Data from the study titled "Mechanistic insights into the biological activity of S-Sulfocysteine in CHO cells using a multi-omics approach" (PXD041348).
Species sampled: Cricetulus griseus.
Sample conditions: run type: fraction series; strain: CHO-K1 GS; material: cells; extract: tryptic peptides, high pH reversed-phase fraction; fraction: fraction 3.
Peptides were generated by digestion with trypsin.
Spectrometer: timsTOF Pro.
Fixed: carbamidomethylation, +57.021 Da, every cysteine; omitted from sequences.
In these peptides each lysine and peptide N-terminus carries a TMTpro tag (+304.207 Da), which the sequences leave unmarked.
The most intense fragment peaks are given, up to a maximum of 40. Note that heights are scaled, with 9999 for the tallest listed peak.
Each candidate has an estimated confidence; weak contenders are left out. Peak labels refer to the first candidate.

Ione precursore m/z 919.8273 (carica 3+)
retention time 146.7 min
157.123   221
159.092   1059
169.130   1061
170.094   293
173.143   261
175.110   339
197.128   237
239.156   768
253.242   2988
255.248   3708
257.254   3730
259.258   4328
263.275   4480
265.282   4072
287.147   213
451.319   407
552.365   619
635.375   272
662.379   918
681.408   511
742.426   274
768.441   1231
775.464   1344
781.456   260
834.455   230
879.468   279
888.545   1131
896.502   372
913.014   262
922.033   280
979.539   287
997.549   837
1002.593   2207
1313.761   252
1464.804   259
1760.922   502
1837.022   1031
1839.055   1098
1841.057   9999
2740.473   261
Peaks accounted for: {"1002.59": "b6", "775.46": "b4", "768.44": "y4", "888.55": "b5", "159.09": "Imm-W", "662.38": "b3", "997.55": "y6", "552.37": "y2", "681.41": "y3", "1760.92": "b12", "451.32": "y1", "896.50": "y5", "979.54": "y6-H2O", "879.47": "y5-NH3"}
Suggested sequence: TQQLLNPVDWNFTQSETK 0.99
Elemental formula: C111[13C]14H195N27[15N]4O38; Theoretical neutral mass: 2756.4630 Da; Mass error: -1.1 ppm; Matched intensity: 22%; Cleavages seen: 10 of 17; Source protein: CLN8 transmembrane ER and ERGIC protein (Cln8, G3GZM9); Taxon: Cricetulus griseus; Measured neutral mass: 2756.460 Da; Order not shown by the fragments: T1-Q3, P7-F12